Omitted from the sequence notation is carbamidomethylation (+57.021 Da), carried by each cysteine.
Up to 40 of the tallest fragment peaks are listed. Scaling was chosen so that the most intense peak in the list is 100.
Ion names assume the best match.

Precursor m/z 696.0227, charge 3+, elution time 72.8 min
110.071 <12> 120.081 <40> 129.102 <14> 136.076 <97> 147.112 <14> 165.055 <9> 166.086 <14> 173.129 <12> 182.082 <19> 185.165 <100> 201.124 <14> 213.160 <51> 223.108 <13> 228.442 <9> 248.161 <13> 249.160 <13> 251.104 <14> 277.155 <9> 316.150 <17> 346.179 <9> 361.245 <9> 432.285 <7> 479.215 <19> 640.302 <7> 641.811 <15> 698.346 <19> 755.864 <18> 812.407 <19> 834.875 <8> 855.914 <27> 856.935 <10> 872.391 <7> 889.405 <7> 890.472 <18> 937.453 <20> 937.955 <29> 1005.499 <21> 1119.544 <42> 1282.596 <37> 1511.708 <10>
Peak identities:
  147.112 y1 +K
  248.161 y2 +T
  361.245 y3 +L
  432.285 y4 +A
  890.472 y8
  1005.499 y9 +D
  1119.544 y10 +N
  1282.596 y11 +Y
  641.811 y11²⁺
  698.346 y12²⁺ +L
  755.864 y13²⁺ +D
  812.407 y14²⁺ +L
  855.914 y15²⁺ +S
  937.453 y16²⁺ +Y
  213.160 b2 +VL
  129.102 y1-H2O
  185.165 a2
  173.129 internal SL-CO
  201.124 internal SL
  223.108 internal YS-CO
  249.160 internal LY-CO
  251.104 internal YS
  277.155 internal LY
  316.150 internal SLD
  479.215 internal YSLD
  110.071 immonium H
  136.076 immonium Y
  937.955 y16²⁺ isotope
Top candidate: VLYSLDLYNDSAHYALTK (99%)
Calculated mass: 2085.0419 Da; Precursor mass error: +2.1 ppm; Matched intensity: 82%; Backbone bonds with an ion: 13 of 17; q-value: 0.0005; Precursor neutral mass: 2085.046 Da; Order not shown by the fragments: V1-L2, S11-Y14

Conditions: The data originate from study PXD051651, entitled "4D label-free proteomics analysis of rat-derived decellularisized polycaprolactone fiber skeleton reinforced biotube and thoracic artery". Species: Rattus norvegicus. Sample details: material: decellularized polycaprolactone fiber reinforced biotube. Proteins were proteolysed with trypsin. Recorded with HCD fragmentation (instrument: Orbitrap Fusion).